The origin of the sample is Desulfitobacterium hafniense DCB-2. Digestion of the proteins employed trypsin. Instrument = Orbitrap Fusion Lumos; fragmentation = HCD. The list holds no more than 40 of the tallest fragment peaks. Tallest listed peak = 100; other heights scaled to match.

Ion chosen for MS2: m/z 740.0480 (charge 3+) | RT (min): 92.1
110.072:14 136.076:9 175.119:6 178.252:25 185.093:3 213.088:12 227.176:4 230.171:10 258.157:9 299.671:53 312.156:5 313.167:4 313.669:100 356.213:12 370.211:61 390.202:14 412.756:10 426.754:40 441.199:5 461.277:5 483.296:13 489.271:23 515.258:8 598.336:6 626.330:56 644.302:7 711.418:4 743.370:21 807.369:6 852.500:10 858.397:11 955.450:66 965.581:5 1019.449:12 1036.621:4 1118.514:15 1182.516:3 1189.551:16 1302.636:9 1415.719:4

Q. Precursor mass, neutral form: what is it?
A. 2217.122 Da, found by subtracting 1.00728 from the m/z and multiplying the difference by 3.

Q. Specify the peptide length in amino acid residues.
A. Length: 16 residues.

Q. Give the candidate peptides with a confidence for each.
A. [TMT6plex]-C[Carbamidomethyl]VHLLLAYPDVEQEM[Oxidation]R 0.99

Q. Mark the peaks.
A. 175.119: y1 +R, 807.369: y6, 1019.449: y8 +PD, 1182.516: y9 +Y, 390.202: b1 +[TMT6plex]-C[Carbamidomethyl], 489.271: b2 +V, 626.330: b3 +H, 313.669: b3 2+, 370.211: b4 2+ +L, 852.500: b5 +L, 426.754: b5 2+, 965.581: b6 +L, 483.296: b6 2+, 1036.621: b7 +A, 258.157: y2-CH4SO, 515.258: y4-CH4SO, 644.302: y5-CH4SO, 743.370: y6-CH4SO, 858.397: y7-CH4SO, 955.450: y8-CH4SO, 1118.514: y9-CH4SO, 1189.551: y10-CH4SO, 1302.636: y11-CH4SO, 1415.719: y12-CH4SO, 461.277: a2, 598.336: a3, 185.093: PD-CO internal, 213.088: PD internal, 227.176: LL internal, 312.156: PDV internal, 441.199: PDVE internal, 110.072: imm(H), 136.076: imm(Y), 230.171: tag ion